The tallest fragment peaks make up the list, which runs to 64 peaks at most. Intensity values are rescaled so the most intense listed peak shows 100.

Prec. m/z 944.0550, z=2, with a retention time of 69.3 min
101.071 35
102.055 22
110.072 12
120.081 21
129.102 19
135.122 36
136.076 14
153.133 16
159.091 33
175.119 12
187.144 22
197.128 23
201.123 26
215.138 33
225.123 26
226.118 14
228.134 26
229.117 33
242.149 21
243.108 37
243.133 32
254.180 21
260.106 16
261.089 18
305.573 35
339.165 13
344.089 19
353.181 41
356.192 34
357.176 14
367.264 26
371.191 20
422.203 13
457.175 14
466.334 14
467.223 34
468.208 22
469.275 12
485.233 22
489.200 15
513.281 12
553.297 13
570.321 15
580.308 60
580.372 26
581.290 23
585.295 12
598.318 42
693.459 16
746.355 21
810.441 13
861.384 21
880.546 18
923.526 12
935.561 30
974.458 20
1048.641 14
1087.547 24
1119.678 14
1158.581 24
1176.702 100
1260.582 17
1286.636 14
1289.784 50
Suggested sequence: ELQNLIGAINQLNVLTK(+6)
Estimated probability: 99%
Intensity explained: 60% | Bond coverage: 14 of 16 | Protein match: Multimerin-1 (Mmrn1, B2RPV6) | Position in protein: 660-676 | Taxon: Mus musculus | Observed mass: 1886.095 Da | Order not fixed by the main ion series: E1-L2, N10-Q11
Assignments: 101.071 [Imm-Q], 102.055 [a1], 135.122 [y1-H2O], 153.133 [y1], 215.138 [a2], 225.123 [b2-H2O], 228.134 [internal NL], 242.149 [internal LQ], 243.108 [internal QN], 243.133 [b2], 254.180 [y2], 353.181 [b3-H2O], 356.192 [internal LQN], 367.264 [y3], 371.191 [b3], 466.334 [y4], 467.223 [b4-H2O], 468.208 [b4-NH3], 469.275 [internal LQNL], 485.233 [b4], 570.321 [a5], 580.308 [b5-H2O], 580.372 [y5], 581.290 [b5-NH3], 598.318 [b5], 693.459 [y6], 935.561 [y8], 1048.641 [y9], 1119.678 [y10], 1176.702 [y11], 1289.784 [y12]

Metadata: The sample comes from Mus musculus. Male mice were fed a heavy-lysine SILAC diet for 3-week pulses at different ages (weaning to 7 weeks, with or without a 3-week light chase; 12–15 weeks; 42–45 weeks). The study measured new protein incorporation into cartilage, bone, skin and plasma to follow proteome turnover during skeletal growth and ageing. The sample: treatment: pulsed SILAC heavy lysine diet. Enzyme used for proteolysis: trypsin. Fragmentation technique: HCD.